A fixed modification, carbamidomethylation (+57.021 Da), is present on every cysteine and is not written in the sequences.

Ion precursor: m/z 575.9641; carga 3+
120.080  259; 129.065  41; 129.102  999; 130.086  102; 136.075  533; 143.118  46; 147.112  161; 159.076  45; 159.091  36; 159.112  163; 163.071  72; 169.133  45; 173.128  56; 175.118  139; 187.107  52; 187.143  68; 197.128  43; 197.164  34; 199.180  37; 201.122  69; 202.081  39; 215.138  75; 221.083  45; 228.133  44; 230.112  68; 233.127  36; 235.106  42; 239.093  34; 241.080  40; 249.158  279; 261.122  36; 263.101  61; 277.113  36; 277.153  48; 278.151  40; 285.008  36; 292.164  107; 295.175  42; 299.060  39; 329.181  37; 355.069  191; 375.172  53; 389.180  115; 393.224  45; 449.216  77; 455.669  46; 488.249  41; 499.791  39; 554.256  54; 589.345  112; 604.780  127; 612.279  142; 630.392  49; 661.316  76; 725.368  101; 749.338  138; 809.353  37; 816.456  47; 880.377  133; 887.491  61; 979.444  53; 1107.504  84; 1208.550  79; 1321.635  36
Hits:
- LYKLTGAVMHYGNMK (prob. 0.50)
- IYKLTGAVMHYGNMK (prob. 0.50)
Observed mass: 1724.870 Da
Labelled peaks, assuming the first:
y1-H2O: 129.102
y1-NH3: 130.086
Y immonium: 136.075
y1: 147.112
int GAV: 228.133
int TGA: 230.112
a2: 249.158
b2: 277.153
y2: 278.151
int TGAV: 329.181
y6(2+): 375.172
y4: 449.216
y10(2+): 554.256
y11(2+): 604.780
y5: 612.279
y12(2+): 661.316
y13(2+): 725.368
y6: 749.338
y7: 880.377
y8: 979.444
y10: 1107.504
y11: 1208.550
y12: 1321.635

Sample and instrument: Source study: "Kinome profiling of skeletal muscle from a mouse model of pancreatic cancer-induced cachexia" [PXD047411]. The material is from Mus musculus. Recorded for this sample: strain: C57BL/6J; material: quadriceps muscle; extract: multiplexed kinase inhibitor bead enrichment. Proteins were proteolysed with trypsin. The peptide ions were fragmented by HCD; the mass spectrometer was Q Exactive HF.